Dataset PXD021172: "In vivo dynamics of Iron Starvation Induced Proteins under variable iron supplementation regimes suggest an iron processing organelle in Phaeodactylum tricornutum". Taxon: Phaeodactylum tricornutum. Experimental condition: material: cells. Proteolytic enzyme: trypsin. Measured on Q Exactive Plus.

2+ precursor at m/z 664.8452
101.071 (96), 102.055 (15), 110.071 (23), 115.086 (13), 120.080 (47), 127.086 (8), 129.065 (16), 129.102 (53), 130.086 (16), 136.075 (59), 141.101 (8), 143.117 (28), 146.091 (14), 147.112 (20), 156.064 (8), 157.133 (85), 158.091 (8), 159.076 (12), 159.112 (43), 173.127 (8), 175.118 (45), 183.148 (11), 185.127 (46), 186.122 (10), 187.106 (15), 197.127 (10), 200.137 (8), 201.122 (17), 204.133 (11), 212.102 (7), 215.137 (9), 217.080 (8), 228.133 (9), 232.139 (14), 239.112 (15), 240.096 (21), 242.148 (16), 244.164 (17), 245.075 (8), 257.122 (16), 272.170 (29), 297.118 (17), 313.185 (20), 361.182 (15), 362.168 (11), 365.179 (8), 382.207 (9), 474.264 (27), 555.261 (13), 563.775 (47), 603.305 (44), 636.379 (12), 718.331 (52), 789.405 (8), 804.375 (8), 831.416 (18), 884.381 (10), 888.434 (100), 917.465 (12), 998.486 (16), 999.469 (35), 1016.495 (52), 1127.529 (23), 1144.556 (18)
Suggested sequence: ALQQGLDELE[+57.0215]R (likely, 75%)
Annotation:
888.434 y7
101.071 imm Q
157.133 a2
718.331 y5
1016.495 y8
563.775 y9-H2O^2
185.127 b2
175.118 y1
603.305 y4
999.469 y8-NH3
474.264 y3
1127.529 y9-NH3
313.185 b3
831.416 y6
1144.556 y9
257.122 int QQ
242.148 int LQ
998.486 y8-H2O
361.182 y2
102.055 imm E
245.075 int DE
217.080 int DE-CO
158.091 y1-NH3